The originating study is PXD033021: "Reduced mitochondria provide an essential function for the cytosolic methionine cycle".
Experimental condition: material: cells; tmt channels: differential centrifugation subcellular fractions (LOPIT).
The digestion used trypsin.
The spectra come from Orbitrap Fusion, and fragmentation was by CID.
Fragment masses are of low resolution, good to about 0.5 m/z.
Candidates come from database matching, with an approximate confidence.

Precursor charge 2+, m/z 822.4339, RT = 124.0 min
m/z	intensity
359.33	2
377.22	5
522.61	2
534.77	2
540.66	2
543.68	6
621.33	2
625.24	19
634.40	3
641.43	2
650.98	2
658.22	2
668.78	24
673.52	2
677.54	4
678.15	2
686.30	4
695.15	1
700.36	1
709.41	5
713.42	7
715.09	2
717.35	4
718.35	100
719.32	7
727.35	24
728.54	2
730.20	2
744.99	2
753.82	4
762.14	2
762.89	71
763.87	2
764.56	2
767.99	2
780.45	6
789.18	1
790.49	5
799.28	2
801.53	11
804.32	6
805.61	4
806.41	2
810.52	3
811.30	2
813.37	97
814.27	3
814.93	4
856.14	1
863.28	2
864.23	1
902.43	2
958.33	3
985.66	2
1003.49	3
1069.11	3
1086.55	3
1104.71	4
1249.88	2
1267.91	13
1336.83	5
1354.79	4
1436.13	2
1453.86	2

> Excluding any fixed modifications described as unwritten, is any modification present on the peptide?
Yes, the peptide bears a TMT 6/10/11-plex tag on the N-terminus.

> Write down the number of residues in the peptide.
Residue count: 13.

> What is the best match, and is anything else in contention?
- [+229.1629]-ELTIDTTTYSVAT, high, 99%

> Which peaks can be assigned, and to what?
ion	m/z
y4	377.22
y6	641.43
b1	359.33
b5	801.53
b6	902.43
b7	1003.49
b8	1104.71
b9	1267.91
b10	1354.79
b11	1453.86
b7-H2O	985.66
b10-H2O	1336.83
parent-H2O++	813.37